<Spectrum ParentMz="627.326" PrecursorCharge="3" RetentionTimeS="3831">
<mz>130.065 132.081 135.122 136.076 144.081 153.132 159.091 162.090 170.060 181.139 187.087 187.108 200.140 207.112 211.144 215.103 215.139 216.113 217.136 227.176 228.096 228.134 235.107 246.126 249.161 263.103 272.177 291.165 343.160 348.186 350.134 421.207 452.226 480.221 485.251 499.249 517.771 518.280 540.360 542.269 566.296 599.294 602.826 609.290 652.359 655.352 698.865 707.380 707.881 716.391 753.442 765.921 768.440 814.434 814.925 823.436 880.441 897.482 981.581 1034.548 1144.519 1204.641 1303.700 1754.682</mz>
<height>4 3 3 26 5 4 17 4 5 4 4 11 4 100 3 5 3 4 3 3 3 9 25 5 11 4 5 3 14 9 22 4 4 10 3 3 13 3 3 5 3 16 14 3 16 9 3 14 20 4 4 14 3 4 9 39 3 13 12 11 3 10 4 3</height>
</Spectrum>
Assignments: y3 +SGK (291.165), y4 +G (348.186), y5 +H (485.251), y6 +G (542.269), y7 +L (655.352), y8 +L (768.440), y9 +E (897.482), y10 +H (1034.548), y10^2 (517.771), y12 +GL (1204.641), y12^2 (602.826), y13 +V (1303.700), y13^2 (652.359), y14^2 +Q (716.391), y15^2 +V (765.921), y16^2 +D (823.436), b2 +SF (235.107), b3 +D (350.134), y2-NH3 (187.108), y9-NH3 (880.441), y14-H2O^2 (707.380), y14-NH3^2 (707.881), y16-H2O^2 (814.434), y16-NH3^2 (814.925), a2 (207.112), int. VQ-CO (200.140), int. DV (215.103), int. LL (227.176), int. VQ (228.134), int. FD (263.103), int. DVQ (343.160)
Peptide: SFDVQVGLHELLGHGSGK
Confidence in the match: 0.99
Source protein: Dipeptidyl peptidase 3 (DPP3, Q9NY33); Residues: 442-459; Species: Homo sapiens; Stretches of unproven order: S1-F2, G7-L8, S16-K18

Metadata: In terms of species, the sample is from Homo sapiens. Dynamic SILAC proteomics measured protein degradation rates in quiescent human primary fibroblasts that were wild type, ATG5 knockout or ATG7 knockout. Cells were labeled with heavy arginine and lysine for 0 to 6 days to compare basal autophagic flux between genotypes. Recorded for this sample: strain: HCA2-hTert; material: primary fibroblasts; genotype: ATG7 knockout; treatment: heavy SILAC labeling (13C6 Arg, 13C6 Lys); time: 4 days of labeling; medium: SILAC MEM with 15% dialyzed FBS; setting: confluent quiescent culture. Fragmentation by HCD.